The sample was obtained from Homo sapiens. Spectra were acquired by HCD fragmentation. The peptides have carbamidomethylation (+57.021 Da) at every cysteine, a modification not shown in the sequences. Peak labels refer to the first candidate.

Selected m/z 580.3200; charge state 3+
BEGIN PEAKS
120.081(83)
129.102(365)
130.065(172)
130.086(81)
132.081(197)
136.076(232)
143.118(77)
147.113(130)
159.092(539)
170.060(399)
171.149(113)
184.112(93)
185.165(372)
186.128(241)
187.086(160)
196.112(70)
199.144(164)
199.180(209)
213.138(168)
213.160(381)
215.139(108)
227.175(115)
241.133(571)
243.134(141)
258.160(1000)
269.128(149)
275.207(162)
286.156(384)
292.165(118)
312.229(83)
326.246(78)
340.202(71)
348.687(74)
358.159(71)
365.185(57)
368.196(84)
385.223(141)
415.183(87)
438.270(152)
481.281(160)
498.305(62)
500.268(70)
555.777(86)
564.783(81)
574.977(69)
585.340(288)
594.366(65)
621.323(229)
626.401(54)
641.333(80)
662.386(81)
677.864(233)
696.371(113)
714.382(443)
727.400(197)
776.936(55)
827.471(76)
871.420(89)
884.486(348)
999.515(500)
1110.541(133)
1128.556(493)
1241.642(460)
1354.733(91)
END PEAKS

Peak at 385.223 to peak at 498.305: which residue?
The separation is 113.082, consistent with leucine or isoleucine (L/I) at residue mass 113.084.

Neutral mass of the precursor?
1737.938 Da; that is (m/z − 1.00728) times 3.

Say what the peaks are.
120.081 [imm F]; 129.102 [y1-H2O]; 130.086 [y1-NH3]; 136.076 [imm Y]; 147.113 [y1]; 159.092 [imm W]; 171.149 [internal-VV-CO]; 185.165 [internal-VL-CO]; 199.144 [internal-VV]; 199.180 [internal-LL-CO]; 213.160 [internal-VL]; 215.139 [internal-LE-CO]; 227.175 [internal-LL]; 243.134 [internal-LE]; 258.160 [a2]; 275.207 [y2]; 286.156 [b2]; 292.165 [internal-YK]; 312.229 [internal-VVL]; 326.246 [internal-VLL]; 348.687 [y5-H2O^2]; 358.159 [internal-LED]; 385.223 [b3]; 415.183 [internal-LEDG]; 438.270 [y3]; 498.305 [b4]; 555.777 [y9-H2O^2]; 564.783 [y9^2]; 585.340 [y4]; 621.323 [y10^2]; 677.864 [y11^2]; 696.371 [y5-H2O]; 714.382 [y5]; 727.400 [y12^2]; 776.936 [y13^2]; 827.471 [y6]; 884.486 [y7]; 999.515 [y8]; 1110.541 [y9-H2O]; 1128.556 [y9]; 1241.642 [y10]; 1354.733 [y11]

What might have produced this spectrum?
WVVLLEDGIEFYKK (0.99)